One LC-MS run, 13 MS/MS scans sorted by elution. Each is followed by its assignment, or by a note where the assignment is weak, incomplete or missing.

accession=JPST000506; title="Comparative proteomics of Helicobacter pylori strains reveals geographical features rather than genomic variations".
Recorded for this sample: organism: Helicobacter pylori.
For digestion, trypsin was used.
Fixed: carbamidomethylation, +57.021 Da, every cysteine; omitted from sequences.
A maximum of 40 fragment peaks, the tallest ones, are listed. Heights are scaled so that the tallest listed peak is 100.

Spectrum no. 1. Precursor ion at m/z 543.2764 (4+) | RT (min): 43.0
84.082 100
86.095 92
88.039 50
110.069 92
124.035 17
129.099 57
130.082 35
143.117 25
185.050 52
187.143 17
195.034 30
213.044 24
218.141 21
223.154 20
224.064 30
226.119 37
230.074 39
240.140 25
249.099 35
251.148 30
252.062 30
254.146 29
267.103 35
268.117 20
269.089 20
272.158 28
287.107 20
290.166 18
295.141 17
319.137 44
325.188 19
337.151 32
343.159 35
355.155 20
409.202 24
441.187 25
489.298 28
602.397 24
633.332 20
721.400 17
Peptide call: DNGIGM(ox)DKNDLIEHLGTIAK (probable)
Formula: C91H152N26O33S
Precursor error: +1.3 ppm
Matched intensity: 53%
Ions assigned: 84.082 is imm. K-NH3, 86.095 is imm. L/I, 88.039 is a1, 110.069 is imm. H, 129.099 is y1-H2O, 130.082 is y1-NH3, 213.044 is b2-NH3, 218.141 is y2, 230.074 is b2, 254.146 is internal LGT-H2O, 269.089 is b3-H2O, 272.158 is internal LGT, 287.107 is b3, 290.166 is y8+++, 343.159 is internal NDL, 489.298 is y5, 602.397 is y6

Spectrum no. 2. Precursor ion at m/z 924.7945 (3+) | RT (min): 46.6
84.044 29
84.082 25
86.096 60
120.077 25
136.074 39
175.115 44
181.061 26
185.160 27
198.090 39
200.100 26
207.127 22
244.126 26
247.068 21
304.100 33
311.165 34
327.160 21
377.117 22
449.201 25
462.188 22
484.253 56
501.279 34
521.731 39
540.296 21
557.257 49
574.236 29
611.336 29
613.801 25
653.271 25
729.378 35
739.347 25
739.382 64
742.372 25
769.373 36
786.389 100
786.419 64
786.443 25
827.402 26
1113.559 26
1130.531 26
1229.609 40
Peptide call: no peptide assigned

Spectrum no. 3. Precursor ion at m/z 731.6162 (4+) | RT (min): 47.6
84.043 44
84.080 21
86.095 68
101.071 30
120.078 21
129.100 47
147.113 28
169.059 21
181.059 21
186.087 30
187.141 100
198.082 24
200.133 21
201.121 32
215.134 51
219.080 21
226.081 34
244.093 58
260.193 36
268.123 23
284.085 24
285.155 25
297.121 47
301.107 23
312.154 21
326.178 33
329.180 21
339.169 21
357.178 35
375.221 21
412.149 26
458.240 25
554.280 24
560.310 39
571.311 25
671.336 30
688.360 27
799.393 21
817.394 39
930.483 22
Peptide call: TIENITTSIQGVSSQSEAM(ox)IEQGQDIK (probable)
Formula: C120H203N33O49S
Precursor error: +7.8 ppm
Matched intensity: 79%
Ions assigned: 84.043 is imm. E-H2O, 84.080 is imm. K-NH3, 86.095 is imm. L/I, 101.071 is imm. Q, 129.100 is y1-H2O, 147.113 is y1, 186.087 is internal QG, 187.141 is a2, 201.121 is internal SI, 215.134 is b2, 219.080 is internal AM(ox), 226.081 is internal EN-H2O, 244.093 is internal EN, 260.193 is y2, 285.155 is internal QGV, 326.178 is b3-H2O, 329.180 is internal NIT, 339.169 is internal IEN-H2O, 357.178 is internal IEN, 375.221 is y3, 458.240 is b4, 554.280 is b5-NH3, 560.310 is y5, 571.311 is b5, 671.336 is y6-NH3, 688.360 is y6, 799.393 is y7-H2O, 817.394 is y7, 930.483 is y8

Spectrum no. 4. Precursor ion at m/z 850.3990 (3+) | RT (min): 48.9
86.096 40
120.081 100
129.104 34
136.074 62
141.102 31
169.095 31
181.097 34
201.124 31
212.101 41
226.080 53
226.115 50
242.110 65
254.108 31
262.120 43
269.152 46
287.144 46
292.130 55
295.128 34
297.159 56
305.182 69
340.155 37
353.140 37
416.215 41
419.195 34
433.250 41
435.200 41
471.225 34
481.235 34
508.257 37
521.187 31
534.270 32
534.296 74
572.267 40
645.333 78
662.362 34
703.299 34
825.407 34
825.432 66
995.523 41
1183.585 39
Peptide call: SSPAGAMGAM(ox)FNEVTSAVYQTQGTK (possible); or SSPAGAM(ox)GAMFNEVTSAVYQTQGTK (possible)
Positional isomers that this scan does not fully resolve.
Ions assigned for the first candidate: 120.081 is imm. F, 129.104 is y1-H2O, 136.074 is imm. Y, 254.108 is b3-H2O, 297.159 is internal PAGA, 305.182 is y3, 416.215 is y4-NH3, 433.250 is y4, 471.225 is b6, 534.296 is y5, 645.333 is y6-NH3, 662.362 is y6, 825.407 is y7, 995.523 is y9, 1183.585 is y11

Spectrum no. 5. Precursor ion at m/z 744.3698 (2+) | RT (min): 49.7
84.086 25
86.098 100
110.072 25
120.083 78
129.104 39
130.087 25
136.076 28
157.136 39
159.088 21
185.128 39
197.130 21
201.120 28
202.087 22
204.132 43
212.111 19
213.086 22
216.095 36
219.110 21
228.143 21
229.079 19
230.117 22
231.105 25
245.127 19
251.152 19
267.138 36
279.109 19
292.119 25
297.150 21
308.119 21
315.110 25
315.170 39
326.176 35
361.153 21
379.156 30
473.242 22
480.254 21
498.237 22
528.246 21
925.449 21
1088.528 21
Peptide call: ALSQYMNSLFEGK (probable)
Formula: C66H102N16O21S
Precursor error: +8.4 ppm
Matched intensity: 43%
Ions assigned: 86.098 is imm. L/I, 120.083 is imm. F, 129.104 is y1-H2O, 130.087 is y1-NH3, 136.076 is imm. Y, 157.136 is a2, 185.128 is b2, 204.132 is y2, 315.170 is y3-H2O, 480.254 is y4, 925.449 is y8, 1088.528 is y9

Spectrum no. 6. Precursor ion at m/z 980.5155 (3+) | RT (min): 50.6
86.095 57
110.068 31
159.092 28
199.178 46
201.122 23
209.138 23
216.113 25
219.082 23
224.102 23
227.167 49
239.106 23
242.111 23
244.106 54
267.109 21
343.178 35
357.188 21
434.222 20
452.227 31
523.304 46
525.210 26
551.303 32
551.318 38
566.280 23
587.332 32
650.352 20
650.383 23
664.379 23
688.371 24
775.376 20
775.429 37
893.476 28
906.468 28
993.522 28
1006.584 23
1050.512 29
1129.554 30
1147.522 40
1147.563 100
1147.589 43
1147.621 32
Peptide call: LIGWVGGVTHVIDTGSVTPGSMSTGQVQR (probable)
Formula: C127H207N37O41S
Precursor error: +9.4 ppm
Matched intensity: 60%
Ions assigned: 86.095 is imm. L/I, 110.068 is imm. H, 159.092 is imm. W, 199.178 is a2, 201.122 is internal VT, 216.113 is internal GW-CO, 219.082 is internal SM, 224.102 is internal PGS-H2O, 227.167 is b2, 242.111 is internal PGS, 244.106 is internal GW, 343.178 is internal GWV, 551.318 is b5-H2O, 587.332 is y5, 688.371 is y6, 775.429 is y7, 906.468 is y8, 993.522 is y9, 1050.512 is y10, 1129.554 is y11-H2O, 1147.563 is y11

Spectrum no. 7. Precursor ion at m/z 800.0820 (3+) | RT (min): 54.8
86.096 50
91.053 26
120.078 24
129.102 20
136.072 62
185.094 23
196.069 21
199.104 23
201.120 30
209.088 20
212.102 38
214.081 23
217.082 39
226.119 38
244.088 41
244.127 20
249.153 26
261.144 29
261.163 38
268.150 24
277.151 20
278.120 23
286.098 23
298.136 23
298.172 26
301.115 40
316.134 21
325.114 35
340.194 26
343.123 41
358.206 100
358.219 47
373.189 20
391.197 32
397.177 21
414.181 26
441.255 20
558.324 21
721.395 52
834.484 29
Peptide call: GSSEVLTTLNEGVNYLYVTPNK (possible)
Ions assigned: 86.096 is imm. L/I, 129.102 is y1-H2O, 214.081 is b3-H2O, 244.127 is y2-NH3, 261.163 is y2, 301.115 is internal NEG, 343.123 is b4-H2O, 358.206 is y3, 391.197 is internal NYL, 441.255 is y4-H2O, 558.324 is y5, 721.395 is y6, 834.484 is y7

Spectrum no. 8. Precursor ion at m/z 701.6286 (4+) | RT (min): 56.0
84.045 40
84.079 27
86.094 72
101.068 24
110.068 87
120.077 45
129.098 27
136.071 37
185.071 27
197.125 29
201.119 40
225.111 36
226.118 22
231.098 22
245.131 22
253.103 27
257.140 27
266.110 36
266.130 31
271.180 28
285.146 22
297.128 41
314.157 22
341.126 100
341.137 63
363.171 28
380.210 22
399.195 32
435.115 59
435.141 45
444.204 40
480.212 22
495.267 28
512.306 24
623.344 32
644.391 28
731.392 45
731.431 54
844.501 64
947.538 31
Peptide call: IMIHQPLGGAQGQASDIEIISNEILR (probable)
Formula: C121H203N35O39S
Precursor error: +5.5 ppm
Matched intensity: 27%
Ions assigned: 84.045 is imm. E-H2O, 86.094 is imm. L/I, 245.131 is b2, 271.180 is y2-NH3, 495.267 is b4, 512.306 is y4-H2O, 623.344 is b5, 644.391 is y5, 731.392 is y6, 844.501 is y7, 947.538 is b9

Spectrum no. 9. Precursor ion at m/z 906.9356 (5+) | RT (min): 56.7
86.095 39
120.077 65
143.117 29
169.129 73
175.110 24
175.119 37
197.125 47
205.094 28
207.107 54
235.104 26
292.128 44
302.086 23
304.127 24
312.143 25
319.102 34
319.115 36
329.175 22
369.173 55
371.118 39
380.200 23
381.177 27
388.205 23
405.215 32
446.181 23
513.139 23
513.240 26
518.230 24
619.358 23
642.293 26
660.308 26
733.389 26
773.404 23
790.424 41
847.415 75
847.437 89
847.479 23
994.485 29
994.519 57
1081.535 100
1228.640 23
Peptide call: unidentified

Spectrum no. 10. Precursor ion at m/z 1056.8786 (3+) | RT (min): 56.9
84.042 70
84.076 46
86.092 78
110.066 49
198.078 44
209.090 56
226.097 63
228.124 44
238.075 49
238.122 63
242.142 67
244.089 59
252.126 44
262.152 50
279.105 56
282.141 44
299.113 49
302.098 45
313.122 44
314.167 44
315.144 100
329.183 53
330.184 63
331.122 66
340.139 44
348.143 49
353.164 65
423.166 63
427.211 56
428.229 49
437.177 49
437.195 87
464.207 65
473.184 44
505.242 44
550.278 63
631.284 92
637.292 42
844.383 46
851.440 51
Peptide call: NNHAISLTPPSAYDEIGQMQASINENILK (possible)
Ions assigned: 84.042 is imm. E-H2O, 348.143 is b3-H2O, 437.195 is b4, 550.278 is b5, 637.292 is b6, 851.440 is b8

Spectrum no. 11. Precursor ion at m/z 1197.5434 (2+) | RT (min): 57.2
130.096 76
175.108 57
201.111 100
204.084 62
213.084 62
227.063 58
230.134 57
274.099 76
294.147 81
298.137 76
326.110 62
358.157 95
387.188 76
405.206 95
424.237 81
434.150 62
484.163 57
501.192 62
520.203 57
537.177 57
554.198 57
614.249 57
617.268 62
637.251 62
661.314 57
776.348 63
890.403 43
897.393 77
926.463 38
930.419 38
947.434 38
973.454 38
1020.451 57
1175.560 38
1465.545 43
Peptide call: M(ox)DGNMAILEDIVEGNDAANEEK (possible); or MDGNM(ox)AILEDIVEGNDAANEEK (unlikely)
Positional isomers that this scan does not fully resolve.
Ions assigned for the first candidate: 387.188 is y3-H2O, 405.206 is y3, 434.150 is b4, 501.192 is b5-CH4SO, 661.314 is y6, 776.348 is y7, 890.403 is y8, 930.419 is y9-NH3, 947.434 is y9, 973.454 is b9-H2O, 1175.560 is y11

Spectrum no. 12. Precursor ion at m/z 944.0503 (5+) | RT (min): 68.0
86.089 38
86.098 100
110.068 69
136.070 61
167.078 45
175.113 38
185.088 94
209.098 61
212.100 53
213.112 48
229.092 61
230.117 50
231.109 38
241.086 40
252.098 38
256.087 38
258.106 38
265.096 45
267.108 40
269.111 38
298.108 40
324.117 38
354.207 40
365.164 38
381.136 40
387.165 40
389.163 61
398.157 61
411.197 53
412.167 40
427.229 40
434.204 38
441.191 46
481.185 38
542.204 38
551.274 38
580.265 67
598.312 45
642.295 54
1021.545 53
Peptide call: unidentified

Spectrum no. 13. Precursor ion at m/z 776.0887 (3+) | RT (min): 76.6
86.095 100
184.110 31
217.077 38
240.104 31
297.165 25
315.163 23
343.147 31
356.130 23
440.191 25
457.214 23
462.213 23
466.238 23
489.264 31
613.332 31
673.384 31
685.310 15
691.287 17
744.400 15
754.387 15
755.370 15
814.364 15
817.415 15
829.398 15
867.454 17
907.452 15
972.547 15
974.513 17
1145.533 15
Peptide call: no reliable match